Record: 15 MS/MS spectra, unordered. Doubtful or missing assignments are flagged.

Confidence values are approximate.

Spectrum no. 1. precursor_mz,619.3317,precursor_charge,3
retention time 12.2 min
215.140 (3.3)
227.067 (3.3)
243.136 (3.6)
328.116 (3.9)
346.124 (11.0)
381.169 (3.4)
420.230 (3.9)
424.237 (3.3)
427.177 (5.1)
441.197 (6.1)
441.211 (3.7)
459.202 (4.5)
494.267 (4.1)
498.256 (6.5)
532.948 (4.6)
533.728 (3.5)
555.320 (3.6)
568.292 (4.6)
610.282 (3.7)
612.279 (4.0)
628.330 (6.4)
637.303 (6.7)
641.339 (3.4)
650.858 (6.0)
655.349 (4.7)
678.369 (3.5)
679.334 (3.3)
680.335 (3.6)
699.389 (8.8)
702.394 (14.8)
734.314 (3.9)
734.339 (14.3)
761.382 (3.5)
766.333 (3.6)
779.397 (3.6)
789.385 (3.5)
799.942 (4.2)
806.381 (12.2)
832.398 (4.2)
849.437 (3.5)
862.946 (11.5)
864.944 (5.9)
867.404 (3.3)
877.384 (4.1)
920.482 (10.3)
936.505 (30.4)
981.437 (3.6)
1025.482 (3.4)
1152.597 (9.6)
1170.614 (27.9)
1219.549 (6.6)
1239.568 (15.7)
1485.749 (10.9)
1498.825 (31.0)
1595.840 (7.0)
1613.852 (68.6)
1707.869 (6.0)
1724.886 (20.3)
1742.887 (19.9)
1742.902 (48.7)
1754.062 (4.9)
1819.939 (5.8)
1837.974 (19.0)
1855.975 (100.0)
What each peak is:
555.32  y4
702.39  y5 +F
420.23  y6²⁺ +H
936.51  y7 +P
1170.61  y9 +PH
699.39  y11²⁺ +VK
1498.83  y12 +T
1613.85  y13 +D
1742.90  y14 +E
243.14  b2 +LE
459.20  b4 +DT
920.48  b8
424.24  y3-H2O
1152.60  y9-H2O
641.34  y10-NH3²⁺
1595.84  y13-H2O
1724.89  y14-H2O
862.95  y14-H2O²⁺
441.20  b4-H2O
215.14  a2
1855.98  parent
328.12  EDT-H2O internal
346.12  EDT internal
Leading candidate: LEDTVKPHPHFLTH[+57.0215]K
ID confidence: 70%
Other contenders: none

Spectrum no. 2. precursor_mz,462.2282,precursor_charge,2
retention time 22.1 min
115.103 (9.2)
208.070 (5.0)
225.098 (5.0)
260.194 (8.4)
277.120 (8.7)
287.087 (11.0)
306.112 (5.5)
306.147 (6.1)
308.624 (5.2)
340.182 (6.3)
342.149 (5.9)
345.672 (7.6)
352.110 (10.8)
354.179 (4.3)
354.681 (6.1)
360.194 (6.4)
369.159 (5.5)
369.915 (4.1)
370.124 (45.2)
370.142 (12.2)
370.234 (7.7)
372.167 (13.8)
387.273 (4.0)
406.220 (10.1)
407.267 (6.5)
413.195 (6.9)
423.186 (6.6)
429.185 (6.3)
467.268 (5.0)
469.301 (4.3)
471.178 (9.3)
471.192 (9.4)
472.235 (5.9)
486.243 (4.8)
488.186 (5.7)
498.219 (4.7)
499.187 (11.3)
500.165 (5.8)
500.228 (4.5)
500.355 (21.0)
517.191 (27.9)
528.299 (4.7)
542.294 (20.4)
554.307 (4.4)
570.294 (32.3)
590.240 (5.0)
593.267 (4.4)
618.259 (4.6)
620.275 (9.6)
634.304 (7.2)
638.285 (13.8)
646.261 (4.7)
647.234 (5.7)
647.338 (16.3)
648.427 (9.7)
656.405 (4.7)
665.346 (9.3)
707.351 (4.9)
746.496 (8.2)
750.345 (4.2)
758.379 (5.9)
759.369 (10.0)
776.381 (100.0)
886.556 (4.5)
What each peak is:
260.19  y2 +IK
407.27  y3 +F
647.34  y5 +E[-18.0106]E
776.38  y6 +E
277.12  b2 +FE
517.19  b4 +E[-18.0106]E
758.38  y6-H2O
759.37  y6-NH3
370.14  b3-H2O
499.19  b4-H2O
646.26  b5-H2O
352.11  EE[-18.0106]E-H2O internal
370.12  EE[-18.0106]E internal
Leading candidate: FEE[-18.0106]EFIK
ID confidence: 35%
Other contenders: FEEE[-18.0106]FIK (confidence 30%); FE[-18.0106]EEFIK (confidence 15%)

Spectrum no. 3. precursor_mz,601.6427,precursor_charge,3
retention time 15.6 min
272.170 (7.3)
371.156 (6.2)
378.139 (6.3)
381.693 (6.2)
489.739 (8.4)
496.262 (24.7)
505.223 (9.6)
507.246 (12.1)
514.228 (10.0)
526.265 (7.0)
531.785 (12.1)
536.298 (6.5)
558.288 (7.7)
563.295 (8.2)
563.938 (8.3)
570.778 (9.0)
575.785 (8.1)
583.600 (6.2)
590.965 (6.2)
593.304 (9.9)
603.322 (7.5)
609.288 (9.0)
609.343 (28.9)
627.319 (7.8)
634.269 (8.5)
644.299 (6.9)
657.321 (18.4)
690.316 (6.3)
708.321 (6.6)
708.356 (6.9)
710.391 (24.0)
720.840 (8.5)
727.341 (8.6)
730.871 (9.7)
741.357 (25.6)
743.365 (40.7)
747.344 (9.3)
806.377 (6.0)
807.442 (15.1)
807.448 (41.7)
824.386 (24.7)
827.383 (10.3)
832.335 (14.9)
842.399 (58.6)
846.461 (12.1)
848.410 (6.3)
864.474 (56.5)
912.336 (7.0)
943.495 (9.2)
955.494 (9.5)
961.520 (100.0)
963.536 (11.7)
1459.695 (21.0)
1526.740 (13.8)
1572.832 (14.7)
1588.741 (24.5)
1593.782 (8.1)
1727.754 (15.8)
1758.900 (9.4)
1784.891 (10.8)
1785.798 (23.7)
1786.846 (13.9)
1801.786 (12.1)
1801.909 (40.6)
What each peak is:
272.17  y2 +PR
496.26  y4 +SH
609.34  y5 +L
710.39  y6 +T
807.45  y7 +P
864.47  y8 +G
961.52  y9 +P
531.79  y10²⁺ +T
514.23  b5
627.32  b6 +L
741.36  b7 +N
842.40  b8 +T
846.46  y8-H2O
943.50  y9-H2O
609.29  b6-H2O
824.39  b8-H2O
806.38  b16-NH3²⁺
Leading candidate: SQT[-18.0106]QSLNTPGPTLSHPR
ID confidence: 35%
Other contenders: S[-18.0106]QTQSLNTPGPTLSHPR (confidence 25%); SQTQS[-18.0106]LNTPGPTLSHPR (confidence 25%)

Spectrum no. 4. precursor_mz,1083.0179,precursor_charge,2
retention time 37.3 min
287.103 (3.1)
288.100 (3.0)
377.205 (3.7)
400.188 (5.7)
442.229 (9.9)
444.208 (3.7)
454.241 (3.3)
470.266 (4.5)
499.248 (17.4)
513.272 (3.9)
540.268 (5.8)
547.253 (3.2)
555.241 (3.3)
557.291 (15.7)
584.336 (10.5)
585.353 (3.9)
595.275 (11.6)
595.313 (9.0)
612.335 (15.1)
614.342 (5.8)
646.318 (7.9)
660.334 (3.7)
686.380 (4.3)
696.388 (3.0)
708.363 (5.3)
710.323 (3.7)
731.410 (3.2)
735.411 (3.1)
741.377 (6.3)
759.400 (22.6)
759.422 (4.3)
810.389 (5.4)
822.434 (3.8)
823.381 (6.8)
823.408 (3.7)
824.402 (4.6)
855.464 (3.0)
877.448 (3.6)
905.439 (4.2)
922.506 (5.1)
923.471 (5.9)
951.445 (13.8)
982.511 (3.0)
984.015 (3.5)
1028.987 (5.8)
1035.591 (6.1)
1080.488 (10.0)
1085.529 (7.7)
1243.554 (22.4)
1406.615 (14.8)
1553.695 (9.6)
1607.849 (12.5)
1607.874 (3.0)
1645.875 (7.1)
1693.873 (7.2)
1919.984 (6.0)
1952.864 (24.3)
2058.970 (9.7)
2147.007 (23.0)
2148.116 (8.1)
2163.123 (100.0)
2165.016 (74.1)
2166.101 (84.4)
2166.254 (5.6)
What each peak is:
377.21  y3 +TEK
595.28  y4 +W[+31.9898]
708.36  y5 +L
823.38  y6 +D
951.45  y7 +Q
1080.49  y8 +E
1243.55  y9 +Y
1406.62  y10 +Y
1553.70  y11 +F
1952.86  y15
442.23  b4
499.25  b5 +G
612.34  b6 +L
759.40  b7 +F
1085.53  b9 +YY
595.31  b6-NH3
905.44  b8-NH3
731.41  a7
2165.02  parent
Leading candidate: VINDGLFYYEQDLW[+31.9898]TEK
ID confidence: 90%
Other contenders: none

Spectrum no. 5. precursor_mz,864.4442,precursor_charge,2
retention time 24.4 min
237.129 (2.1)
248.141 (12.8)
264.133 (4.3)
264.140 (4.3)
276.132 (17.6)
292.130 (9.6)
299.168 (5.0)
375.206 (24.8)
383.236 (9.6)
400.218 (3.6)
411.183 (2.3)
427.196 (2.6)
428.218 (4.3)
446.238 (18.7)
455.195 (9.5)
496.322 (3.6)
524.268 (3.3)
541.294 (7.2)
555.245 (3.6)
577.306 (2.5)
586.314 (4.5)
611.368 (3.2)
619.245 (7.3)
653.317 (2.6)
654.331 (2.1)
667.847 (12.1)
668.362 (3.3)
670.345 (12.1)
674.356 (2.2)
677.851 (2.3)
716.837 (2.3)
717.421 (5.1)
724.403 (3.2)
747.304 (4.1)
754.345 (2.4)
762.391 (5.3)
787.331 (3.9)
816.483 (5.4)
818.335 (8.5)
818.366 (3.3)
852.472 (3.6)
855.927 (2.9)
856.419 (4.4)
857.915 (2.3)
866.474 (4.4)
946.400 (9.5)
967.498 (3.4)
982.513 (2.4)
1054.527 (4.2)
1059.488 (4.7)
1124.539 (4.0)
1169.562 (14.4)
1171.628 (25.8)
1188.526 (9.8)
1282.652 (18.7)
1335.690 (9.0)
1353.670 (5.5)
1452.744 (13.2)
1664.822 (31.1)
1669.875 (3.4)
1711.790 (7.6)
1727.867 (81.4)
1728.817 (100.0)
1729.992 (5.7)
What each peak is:
383.24  y3 +HVK
496.32  y4 +I
724.40  y6 +NN
852.47  y7 +Q
967.50  y8 +D
1054.53  y9 +S
1169.56  y10 +D
1282.65  y11 +L
1353.67  y12 +A
1452.74  y13 +V
762.39  y14²⁺ +A
276.13  b2 +[+57.0215]-FA
375.21  b3 +V
446.24  b4 +A
674.36  b6 +LD
1335.69  y12-H2O
248.14  a2
855.93  parent-NH3²⁺
1727.87  parent
Leading candidate: [+57.0215]-FAVALDSDQNNIHVK
ID confidence: 90%
Other contenders: none

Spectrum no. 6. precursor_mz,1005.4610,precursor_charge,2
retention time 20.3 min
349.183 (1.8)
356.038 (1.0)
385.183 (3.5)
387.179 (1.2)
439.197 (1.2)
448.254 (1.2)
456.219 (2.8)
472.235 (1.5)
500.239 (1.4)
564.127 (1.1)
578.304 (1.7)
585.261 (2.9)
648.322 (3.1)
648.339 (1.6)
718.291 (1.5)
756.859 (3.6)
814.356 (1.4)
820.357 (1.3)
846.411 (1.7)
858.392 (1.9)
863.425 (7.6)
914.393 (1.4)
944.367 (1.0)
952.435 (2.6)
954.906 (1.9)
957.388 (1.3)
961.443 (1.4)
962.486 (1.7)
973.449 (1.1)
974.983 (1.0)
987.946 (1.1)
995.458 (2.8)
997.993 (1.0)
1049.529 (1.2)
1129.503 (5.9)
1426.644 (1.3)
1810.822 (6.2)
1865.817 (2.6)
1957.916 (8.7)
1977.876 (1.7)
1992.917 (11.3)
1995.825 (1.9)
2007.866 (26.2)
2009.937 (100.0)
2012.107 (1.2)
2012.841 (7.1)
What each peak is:
349.18  y3 +SSR
448.25  y4 +V
648.34  y6 +AE
863.43  y8 +SQ
962.49  y9 +V
1049.53  y10 +S
1810.82  y17
385.18  b4
456.22  b5 +A
585.26  b6 +E
846.41  y8-NH3
439.20  b5-NH3
944.37  b9-NH3
1129.50  b11-H2O
Leading candidate: [+57.0215]-AANAAENDFSVSQAEVSSR
ID confidence: 70%
Other contenders: none

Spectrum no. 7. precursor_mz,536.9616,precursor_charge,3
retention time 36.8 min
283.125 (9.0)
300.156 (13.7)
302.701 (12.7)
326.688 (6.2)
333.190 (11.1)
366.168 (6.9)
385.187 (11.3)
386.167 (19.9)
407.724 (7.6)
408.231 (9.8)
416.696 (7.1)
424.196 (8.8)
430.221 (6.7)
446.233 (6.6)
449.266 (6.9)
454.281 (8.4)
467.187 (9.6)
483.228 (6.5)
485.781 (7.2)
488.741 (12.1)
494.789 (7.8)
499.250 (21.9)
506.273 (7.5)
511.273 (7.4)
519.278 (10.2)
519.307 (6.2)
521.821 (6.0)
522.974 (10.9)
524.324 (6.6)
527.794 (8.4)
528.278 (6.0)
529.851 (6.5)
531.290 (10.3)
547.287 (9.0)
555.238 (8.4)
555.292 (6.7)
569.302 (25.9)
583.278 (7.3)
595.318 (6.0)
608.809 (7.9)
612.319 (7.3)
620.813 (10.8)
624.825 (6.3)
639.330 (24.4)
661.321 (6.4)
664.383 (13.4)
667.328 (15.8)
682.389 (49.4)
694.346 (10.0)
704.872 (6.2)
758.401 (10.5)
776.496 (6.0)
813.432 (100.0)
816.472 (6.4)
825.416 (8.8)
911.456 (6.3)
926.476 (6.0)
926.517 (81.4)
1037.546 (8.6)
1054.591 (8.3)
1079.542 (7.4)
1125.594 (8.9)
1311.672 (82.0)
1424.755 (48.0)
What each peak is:
454.28  y3 +H[+57.0215]LK
569.30  y4 +D
682.39  y5 +L
813.43  y6 +M
926.52  y7 +I
1054.59  y8 +Q
527.79  y8²⁺
1125.59  y9 +A
620.81  y10²⁺ +D
1311.67  y11 +A
1424.76  y12 +L
664.38  y5-H2O
333.19  y5-NH3²⁺
1037.55  y8-NH3
519.28  y8-NH3²⁺
612.32  y10-NH3²⁺
531.29  parent-NH3³⁺
300.16  LAD internal
386.17  ADAQ internal
Leading candidate: ALLADAQIMLDH[+57.0215]LK
ID confidence: 70%
Other contenders: none

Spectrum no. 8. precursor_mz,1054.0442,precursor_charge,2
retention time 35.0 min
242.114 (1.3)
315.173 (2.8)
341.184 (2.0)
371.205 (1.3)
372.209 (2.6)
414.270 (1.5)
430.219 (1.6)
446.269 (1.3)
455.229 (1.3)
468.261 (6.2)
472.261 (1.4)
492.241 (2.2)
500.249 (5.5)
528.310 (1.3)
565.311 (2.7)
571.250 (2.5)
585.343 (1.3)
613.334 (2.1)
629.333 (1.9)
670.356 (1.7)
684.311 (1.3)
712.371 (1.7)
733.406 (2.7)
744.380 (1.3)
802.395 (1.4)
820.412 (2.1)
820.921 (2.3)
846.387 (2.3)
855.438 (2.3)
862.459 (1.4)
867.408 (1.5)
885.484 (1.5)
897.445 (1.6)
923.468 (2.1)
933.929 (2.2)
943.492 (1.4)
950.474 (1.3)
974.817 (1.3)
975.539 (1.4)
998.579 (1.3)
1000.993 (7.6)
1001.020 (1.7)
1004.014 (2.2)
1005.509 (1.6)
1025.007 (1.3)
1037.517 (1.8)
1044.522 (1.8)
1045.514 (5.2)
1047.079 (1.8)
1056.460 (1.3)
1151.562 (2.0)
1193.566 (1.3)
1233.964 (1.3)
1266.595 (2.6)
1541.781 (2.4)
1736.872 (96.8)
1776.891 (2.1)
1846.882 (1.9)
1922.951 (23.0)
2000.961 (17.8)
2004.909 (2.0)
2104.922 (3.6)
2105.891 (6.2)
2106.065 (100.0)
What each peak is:
820.41  y17²⁺
1736.87  y18 +P
1922.95  y19 +W
371.21  b3 +IAW
468.26  b4 +P
565.31  b5 +P
733.41  b7 +PA
862.46  b8 +E
975.54  b9 +L
1045.51  parent-NH3²⁺
820.92  y17²⁺ isotope
Leading candidate: IAWPPPAELGGSGSALEEGIK[+27.9949]
ID confidence: 15%
Other contenders: IAWPPPAELGGS[+27.9949]GSALEEGIK (confidence 15%); IAWPPPAELGGSGS[+27.9949]ALEEGIK (confidence 10%)

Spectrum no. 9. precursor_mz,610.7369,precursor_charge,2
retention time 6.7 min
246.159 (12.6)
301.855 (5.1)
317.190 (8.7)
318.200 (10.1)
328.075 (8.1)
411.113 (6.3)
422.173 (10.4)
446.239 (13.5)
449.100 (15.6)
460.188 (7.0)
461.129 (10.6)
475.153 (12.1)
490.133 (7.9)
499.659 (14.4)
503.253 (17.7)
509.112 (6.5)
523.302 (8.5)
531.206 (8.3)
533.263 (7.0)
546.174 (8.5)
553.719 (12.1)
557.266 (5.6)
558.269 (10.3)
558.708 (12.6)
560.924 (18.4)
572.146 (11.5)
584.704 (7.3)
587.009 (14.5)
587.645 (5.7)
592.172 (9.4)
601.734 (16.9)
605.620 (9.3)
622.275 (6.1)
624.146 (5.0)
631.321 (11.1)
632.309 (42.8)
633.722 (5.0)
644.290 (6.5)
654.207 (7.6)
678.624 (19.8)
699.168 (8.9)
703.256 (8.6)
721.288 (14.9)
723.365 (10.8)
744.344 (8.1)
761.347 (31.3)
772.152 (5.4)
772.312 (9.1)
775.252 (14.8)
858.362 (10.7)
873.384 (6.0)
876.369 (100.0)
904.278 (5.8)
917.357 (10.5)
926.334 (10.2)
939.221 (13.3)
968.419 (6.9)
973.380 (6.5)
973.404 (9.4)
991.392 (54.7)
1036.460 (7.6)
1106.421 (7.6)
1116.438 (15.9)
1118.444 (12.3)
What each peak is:
246.16  y2 +AR
317.19  y3 +A
446.24  y4 +E
632.31  y5 +E[+57.0215]
761.35  y6 +E
876.37  y7 +D
991.39  y8 +D
1106.42  y9 +D
553.72  y9²⁺
775.25  b6
904.28  b7 +E
858.36  y7-H2O
973.38  y8-H2O
328.08  b3-NH3
572.15  b5-NH3
601.73  parent-H2O²⁺
546.17  DDEE[+57.0215] internal
Leading candidate: NDDDEE[+57.0215]EAAR
ID confidence: 55%
Other contenders: NDDDEEE[+57.0215]AAR (confidence 15%)

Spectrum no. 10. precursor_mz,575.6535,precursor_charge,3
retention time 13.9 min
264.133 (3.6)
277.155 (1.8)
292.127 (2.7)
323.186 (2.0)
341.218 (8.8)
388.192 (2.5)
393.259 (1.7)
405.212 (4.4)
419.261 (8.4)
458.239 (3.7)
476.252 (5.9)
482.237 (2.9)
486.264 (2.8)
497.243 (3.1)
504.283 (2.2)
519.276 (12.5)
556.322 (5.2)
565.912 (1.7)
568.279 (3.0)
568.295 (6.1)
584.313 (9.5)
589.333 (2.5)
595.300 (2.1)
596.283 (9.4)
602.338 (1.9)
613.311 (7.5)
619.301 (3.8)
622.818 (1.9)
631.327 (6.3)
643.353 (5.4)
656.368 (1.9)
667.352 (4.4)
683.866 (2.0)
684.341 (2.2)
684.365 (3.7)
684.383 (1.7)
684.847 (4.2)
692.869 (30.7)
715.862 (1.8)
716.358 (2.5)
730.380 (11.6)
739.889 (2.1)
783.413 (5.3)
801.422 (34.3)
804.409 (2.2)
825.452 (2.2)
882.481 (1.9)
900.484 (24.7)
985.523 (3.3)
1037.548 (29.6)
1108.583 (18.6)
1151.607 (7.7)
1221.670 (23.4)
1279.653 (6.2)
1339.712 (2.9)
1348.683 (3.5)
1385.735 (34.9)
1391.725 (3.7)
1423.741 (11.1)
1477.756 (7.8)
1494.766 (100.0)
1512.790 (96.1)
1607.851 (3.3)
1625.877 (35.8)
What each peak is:
419.26  y3 +K[+57.0215]SK
556.32  y4 +H
643.35  y5 +S
730.38  y6 +S
801.42  y7 +A
900.48  y8 +V
1037.55  y9 +H
519.28  y9²⁺
1108.58  y10 +A
1221.67  y11 +L
692.87  y12²⁺ +Y
1512.79  y13 +Q
1625.88  y14 +I
341.22  b3 +VIQ
504.28  b4 +Y
825.45  b7 +LAH
783.41  y7-H2O
882.48  y8-H2O
602.34  y11-H2O²⁺
683.87  y12-H2O²⁺
684.37  y12-NH3²⁺
1494.77  y13-H2O
1607.85  y14-H2O
264.13  QY-CO internal
277.16  YL internal
292.13  QY internal
405.21  IQY internal
476.25  QYLA internal
497.24  SSHK[+57.0215] internal
Leading candidate: VIQYLAHVASSHK[+57.0215]SK
ID confidence: 60%
Other contenders: VIQYLAHVASSHKSK[+57.0215] (confidence 5%); VIQYLAHVASSH[+57.0215]KSK (confidence 5%)

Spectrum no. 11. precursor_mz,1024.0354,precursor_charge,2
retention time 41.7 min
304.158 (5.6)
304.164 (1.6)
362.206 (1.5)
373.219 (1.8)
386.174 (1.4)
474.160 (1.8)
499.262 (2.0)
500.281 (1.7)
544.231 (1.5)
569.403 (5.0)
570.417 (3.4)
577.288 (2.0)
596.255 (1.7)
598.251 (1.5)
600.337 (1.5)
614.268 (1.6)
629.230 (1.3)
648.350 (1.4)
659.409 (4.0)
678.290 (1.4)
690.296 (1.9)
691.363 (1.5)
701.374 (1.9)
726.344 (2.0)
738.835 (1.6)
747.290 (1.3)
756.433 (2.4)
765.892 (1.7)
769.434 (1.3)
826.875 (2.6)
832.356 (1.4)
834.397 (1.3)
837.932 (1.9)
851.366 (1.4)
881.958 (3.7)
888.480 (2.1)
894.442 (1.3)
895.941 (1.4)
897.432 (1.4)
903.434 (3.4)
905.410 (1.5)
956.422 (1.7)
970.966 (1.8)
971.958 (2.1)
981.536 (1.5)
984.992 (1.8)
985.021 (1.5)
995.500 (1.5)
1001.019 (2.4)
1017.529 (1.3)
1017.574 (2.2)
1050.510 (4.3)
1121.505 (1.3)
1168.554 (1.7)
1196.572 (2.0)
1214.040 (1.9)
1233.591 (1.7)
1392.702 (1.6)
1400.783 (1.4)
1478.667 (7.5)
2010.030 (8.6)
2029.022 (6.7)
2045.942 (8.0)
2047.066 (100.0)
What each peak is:
569.40  y5
837.93  y13²⁺
1121.51  b9
690.30  b11²⁺ +EE
1478.67  b12 +V
894.44  b15²⁺ +PIV
691.36  y11-NH3²⁺
956.42  b8-H2O
2047.07  parent
Leading candidate: ASITFEHM[+57.0215]FEEVPIVIK
ID confidence: 20%
Other contenders: ASITFEH[+57.0215]MFEEVPIVIK (confidence 15%)

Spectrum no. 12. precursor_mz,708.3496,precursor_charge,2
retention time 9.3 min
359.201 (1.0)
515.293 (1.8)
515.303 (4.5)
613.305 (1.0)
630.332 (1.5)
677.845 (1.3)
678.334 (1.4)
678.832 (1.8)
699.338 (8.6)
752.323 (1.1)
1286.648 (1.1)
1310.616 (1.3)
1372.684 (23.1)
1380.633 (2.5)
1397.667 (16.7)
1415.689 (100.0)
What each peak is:
359.20  y3 +PSR
515.30  y4 +R
630.33  y5 +D
1286.65  y10
613.31  y5-NH3
699.34  parent-H2O²⁺
1415.69  parent
Leading candidate: EEEQ[+0.9840]LRDRPSR
ID confidence: 25%
Other contenders: EEEQLR[+0.9840]DRPSR (confidence 10%)

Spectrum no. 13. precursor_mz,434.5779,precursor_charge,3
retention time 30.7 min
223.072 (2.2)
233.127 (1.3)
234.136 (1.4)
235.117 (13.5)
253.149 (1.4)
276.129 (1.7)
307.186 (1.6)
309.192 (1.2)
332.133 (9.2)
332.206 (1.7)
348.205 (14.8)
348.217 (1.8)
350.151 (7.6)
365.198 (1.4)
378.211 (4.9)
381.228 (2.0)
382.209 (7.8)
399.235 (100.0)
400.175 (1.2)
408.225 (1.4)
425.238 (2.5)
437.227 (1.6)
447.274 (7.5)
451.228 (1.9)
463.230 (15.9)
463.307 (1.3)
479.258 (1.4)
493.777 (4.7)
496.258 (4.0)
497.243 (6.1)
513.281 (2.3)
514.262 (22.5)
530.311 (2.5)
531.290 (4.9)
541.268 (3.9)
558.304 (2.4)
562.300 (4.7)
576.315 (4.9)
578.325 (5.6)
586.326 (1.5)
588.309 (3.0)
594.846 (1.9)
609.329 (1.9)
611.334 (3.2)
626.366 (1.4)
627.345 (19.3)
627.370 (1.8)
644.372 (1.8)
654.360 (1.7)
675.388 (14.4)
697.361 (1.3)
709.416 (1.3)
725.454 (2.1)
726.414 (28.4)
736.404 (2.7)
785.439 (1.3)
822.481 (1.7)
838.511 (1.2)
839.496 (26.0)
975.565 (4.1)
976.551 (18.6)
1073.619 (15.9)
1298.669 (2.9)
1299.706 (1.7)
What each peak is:
399.24  y3 +Q[-17.0265]LR
514.26  y4 +D
627.35  y5 +L
726.41  y6 +V
839.50  y7 +L
976.55  y8 +H
1073.62  y9 +P
463.23  b4
576.32  b5 +L
675.39  b6 +V
382.21  y3-NH3
609.33  y5-H2O
822.48  y7-NH3
558.30  b5-H2O
235.12  PH internal
348.21  PHL internal
447.27  PHLV internal
Leading candidate: LDPHLVLDQ[-17.0265]LR
ID confidence: 70%
Other contenders: none

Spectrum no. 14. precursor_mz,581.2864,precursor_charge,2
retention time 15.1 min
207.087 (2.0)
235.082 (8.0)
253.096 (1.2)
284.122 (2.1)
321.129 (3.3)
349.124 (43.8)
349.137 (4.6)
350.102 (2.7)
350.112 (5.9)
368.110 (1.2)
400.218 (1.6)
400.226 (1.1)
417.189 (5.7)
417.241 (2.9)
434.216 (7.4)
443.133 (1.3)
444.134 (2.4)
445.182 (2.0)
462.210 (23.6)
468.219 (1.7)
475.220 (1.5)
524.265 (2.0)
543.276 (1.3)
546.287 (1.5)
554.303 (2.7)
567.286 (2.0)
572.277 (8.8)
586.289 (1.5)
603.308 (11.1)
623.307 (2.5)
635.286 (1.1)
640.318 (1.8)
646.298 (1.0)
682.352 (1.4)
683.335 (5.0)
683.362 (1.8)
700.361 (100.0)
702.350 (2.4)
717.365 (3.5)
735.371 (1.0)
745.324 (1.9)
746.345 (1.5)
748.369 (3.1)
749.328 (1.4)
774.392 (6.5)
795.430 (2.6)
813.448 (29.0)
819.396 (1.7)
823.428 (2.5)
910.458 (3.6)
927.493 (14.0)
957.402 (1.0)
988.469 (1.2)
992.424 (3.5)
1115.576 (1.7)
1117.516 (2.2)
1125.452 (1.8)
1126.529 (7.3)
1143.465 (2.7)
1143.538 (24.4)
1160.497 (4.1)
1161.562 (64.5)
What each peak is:
417.24  y3 +LER
546.29  y4 +E
603.31  y5 +G
700.36  y6 +P
813.45  y7 +I
927.49  y8 +N
235.08  b2 +D[-18.0106]H
349.12  b3 +N
462.21  b4 +I
745.32  b7 +PGE
400.22  y3-NH3
586.29  y5-NH3
682.35  y6-H2O
683.34  y6-NH3
795.43  y7-H2O
910.46  y8-NH3
524.27  y9-NH3²⁺
445.18  b4-NH3
207.09  a2
321.13  a3
434.22  a4
572.28  parent-H2O²⁺
1161.56  parent
284.12  PGE internal
Leading candidate: D[-18.0106]HNIPGELER
ID confidence: 90%
Other contenders: none

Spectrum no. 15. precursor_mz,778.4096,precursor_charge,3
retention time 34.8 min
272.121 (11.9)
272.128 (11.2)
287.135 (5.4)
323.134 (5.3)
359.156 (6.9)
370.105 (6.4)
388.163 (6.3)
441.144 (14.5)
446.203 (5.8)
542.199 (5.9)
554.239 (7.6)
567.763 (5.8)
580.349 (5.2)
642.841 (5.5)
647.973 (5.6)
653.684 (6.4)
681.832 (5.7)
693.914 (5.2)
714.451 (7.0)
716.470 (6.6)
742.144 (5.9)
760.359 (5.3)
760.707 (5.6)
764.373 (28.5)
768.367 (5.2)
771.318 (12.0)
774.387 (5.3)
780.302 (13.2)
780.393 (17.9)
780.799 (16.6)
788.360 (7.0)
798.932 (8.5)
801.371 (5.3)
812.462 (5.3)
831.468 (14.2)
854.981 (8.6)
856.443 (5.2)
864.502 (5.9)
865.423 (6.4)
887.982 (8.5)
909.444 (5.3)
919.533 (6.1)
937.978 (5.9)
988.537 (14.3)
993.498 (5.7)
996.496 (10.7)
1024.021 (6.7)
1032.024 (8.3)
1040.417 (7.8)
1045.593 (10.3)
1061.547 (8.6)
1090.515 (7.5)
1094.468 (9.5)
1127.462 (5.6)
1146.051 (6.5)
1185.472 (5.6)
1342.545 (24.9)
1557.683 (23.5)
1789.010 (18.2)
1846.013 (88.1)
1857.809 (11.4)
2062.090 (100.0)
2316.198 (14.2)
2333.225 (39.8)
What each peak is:
714.45  y6
1045.59  y8 +H[+57.0215]H
1789.01  y14
1846.01  y15 +G
2062.09  y17 +SE
272.12  b3 +DGV
359.16  b4 +S
801.37  b14-H2O²⁺
Leading candidate: DGVSEGQFQQVLH[+57.0215]HELLAIR
ID confidence: 15%
Other contenders: DGVSEGQFQQVLHH[+57.0215]ELLAIR (confidence 15%)

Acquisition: Organism(s): Mus musculus. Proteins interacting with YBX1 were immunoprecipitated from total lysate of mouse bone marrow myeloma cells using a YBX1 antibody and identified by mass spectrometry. Cell lysis, YBX1 immunoprecipitation, SDS-PAGE, in-gel reduction (DTT), alkylation (iodoacetamide) and trypsin digestion, peptide extraction with acetonitrile/formic acid; LC-MS/MS on Q Exactive HF. Cleavage enzyme: trypsin. Measured on Q Exactive HF (CID).